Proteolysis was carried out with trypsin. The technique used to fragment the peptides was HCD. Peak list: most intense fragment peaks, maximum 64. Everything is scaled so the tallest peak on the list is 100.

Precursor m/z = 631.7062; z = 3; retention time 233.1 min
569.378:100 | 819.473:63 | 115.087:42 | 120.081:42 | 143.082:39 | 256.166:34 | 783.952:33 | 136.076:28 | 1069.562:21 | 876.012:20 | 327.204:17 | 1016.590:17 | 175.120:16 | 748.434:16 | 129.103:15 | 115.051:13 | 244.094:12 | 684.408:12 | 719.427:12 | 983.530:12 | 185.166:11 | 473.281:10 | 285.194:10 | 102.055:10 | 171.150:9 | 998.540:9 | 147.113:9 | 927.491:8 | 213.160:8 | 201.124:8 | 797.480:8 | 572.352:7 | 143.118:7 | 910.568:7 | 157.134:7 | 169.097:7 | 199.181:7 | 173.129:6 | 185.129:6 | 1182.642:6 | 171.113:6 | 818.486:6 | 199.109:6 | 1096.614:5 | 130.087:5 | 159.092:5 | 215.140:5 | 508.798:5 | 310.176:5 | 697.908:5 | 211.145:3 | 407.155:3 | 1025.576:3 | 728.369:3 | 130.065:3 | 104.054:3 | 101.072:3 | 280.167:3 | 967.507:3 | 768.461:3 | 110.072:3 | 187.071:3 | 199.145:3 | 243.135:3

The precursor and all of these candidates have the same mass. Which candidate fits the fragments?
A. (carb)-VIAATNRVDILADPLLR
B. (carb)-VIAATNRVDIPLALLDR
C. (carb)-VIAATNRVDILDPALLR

The answer is C, (carb)-VIAATNRVDILDPALLR.

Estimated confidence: very strong
Assigned peaks:
y5 569.38
y15(2+) 819.47
a1 115.09
b1 143.08
b2 256.17
y14(2+) 783.95
y16(2+) 876.01
b3 327.20
y1 175.12
y13(2+) 748.43
y6 684.41
b9 983.53
y5(2+) 285.19
y7 797.48
y8 910.57
int(IA-28) 157.13
int(PA) 169.10
int(IA) 185.13
b10 1096.61
y12(2+) 697.91